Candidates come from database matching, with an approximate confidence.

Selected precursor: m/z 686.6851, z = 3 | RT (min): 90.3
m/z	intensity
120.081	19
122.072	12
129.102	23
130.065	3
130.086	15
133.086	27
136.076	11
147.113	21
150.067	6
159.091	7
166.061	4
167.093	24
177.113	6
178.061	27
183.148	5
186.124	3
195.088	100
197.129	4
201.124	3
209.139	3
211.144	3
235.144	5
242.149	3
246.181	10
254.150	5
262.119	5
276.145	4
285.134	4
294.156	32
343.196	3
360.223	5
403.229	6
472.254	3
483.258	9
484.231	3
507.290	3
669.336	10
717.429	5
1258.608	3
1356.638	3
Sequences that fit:
* GHVYSEEQRPGTPLFNVK | 0.90
Modified residues: none; Elemental formula: C92H140N26O28; Monoisotopic mass: 2057.0330 Da; Mass error: +0.2 ppm; Matched intensity: 66%; Cleavages seen: 7 of 17; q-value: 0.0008; Organism: Aspergillus fumigatus; Order not fixed by the main ion series: G1-H2, Y4-T12, P13-L14
Assigned peaks: {"195.088": "b2", "294.156": "b3", "167.093": "a2", "129.102": "y1-18", "147.113": "y1", "120.081": "imm(F)", "130.086": "y1-17", "136.076": "imm(Y)", "246.181": "y2", "254.150": "y4(2+)", "360.223": "y3", "262.119": "int. FN", "183.148": "int. PL-28", "717.429": "y6", "276.145": "b3-18", "211.144": "int. PL", "343.196": "y3-17", "507.290": "y4", "472.254": "int. PLFN"}

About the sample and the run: The sample derives from Aspergillus fumigatus CEA10. Cleavage enzyme: trypsin. For these measurements the instrument was Q Exactive HF.